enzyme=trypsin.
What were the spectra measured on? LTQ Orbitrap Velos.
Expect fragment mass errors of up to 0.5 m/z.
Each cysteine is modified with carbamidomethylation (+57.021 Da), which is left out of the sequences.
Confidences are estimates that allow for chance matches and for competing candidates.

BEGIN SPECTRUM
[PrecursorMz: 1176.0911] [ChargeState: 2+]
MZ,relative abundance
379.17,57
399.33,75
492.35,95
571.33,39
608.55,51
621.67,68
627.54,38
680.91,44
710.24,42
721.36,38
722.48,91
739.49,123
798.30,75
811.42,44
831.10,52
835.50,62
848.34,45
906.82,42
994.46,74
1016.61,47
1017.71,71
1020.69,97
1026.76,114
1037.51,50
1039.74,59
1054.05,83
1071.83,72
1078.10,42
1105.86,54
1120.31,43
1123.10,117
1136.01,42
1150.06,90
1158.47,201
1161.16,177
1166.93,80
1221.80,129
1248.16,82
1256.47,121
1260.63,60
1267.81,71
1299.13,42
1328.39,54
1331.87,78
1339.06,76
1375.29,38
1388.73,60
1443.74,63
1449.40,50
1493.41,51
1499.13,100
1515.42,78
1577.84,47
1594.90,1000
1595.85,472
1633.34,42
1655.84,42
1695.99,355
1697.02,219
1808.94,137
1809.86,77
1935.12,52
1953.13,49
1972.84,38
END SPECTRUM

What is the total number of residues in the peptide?
21 residues.

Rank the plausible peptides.
LWVGSLTPETTESDLTELFGR
Assignment confidence: 99%

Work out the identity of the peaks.
mz,ion
1594.90,y_14
1595.85,y_14+i
1695.99,y_15
1697.02,y_15+i
1808.94,y_16
739.49,b_7-18
1026.76,y_19^2
1020.69,y_9-17
492.35,y_4
722.48,y_6
1809.86,y_16+i
399.33,b_3
1267.81,y_11
621.67,y_5
835.50,y_7
379.17,y_3
1935.12,y_18-18
1037.51,y_9
1953.13,y_18
1577.84,y_14-17

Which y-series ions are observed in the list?
y3, y4, y5, y6, y7, y9, y11, y14, y15, y16, y18 and y19.

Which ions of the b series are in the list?
b3.

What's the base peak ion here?
Assignment for m/z 1594.90: y_14, i.e. the last 14 residues (PETTESDLTELFGR), charge 1+.